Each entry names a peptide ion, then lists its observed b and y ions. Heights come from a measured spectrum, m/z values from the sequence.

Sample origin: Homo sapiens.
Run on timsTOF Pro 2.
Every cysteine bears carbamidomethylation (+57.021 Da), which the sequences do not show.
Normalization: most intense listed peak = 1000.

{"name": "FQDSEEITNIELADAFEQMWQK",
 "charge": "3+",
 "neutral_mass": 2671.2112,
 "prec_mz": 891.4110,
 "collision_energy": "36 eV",
 "mzs": [391.161, 461.251, 478.193, 498.734, 592.291, 607.236, 683.827, 720.350, 736.278, 849.362, 849.392, 950.410, 968.977, 996.461, 1064.453, 1067.498, 1177.537, 1182.525, 1199.049, 1253.562, 1306.580, 1366.646, 1495.689],
 "intensities": [625, 529, 246, 802, 1000, 502, 556, 743, 241, 332, 364, 208, 353, 364, 610, 412, 230, 535, 690, 706, 107, 332, 278],
 "annotation": ["b3", "y3", "b4", "y7^2+", "y4", "b5", "y11^2+", "y5", "b6", "b7", "y6", "b8", "y16^2+", "y7", "b9", "y8", "b10", "y9", "y20^2+", "y10", "b11", "y11", "y12"]}

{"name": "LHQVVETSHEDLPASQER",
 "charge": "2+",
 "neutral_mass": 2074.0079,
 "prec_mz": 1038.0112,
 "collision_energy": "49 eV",
 "mzs": [379.209, 478.277, 519.252, 577.346, 590.289, 687.342, 706.388, 800.426, 807.436, 894.468, 1031.527, 1044.496, 1181.555, 1268.587, 1275.596, 1369.634, 1388.680, 1498.677],
 "intensities": [567, 428, 290, 972, 440, 1000, 302, 377, 274, 536, 393, 226, 210, 214, 313, 500, 282, 298],
 "annotation": ["b3", "b4", "y4", "b5", "y5", "y6", "b6", "y7", "b7", "b8", "b9", "y9", "y10", "y11", "b11", "y12", "b12", "y13"]}

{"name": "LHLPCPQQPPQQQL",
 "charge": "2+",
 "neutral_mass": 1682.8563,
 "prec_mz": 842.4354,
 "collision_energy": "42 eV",
 "mzs": [364.234, 516.278, 613.330, 621.318, 710.383, 838.442, 846.429, 974.488, 1063.553, 1071.540, 1296.652, 1424.710],
 "intensities": [346, 138, 261, 360, 1000, 187, 230, 661, 205, 212, 240, 191],
 "annotation": ["b3", "y4", "y5", "b5", "y6", "y7", "b7", "b8", "y9", "b9", "b11", "b12"]}

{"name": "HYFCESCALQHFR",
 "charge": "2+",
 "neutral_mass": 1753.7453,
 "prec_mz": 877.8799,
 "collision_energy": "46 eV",
 "mzs": [301.130, 322.187, 448.198, 459.246, 771.426, 824.303, 984.334],
 "intensities": [932, 1000, 790, 602, 662, 692, 594],
 "annotation": ["b2", "y2", "b3", "y3", "y6", "b6", "b7"]}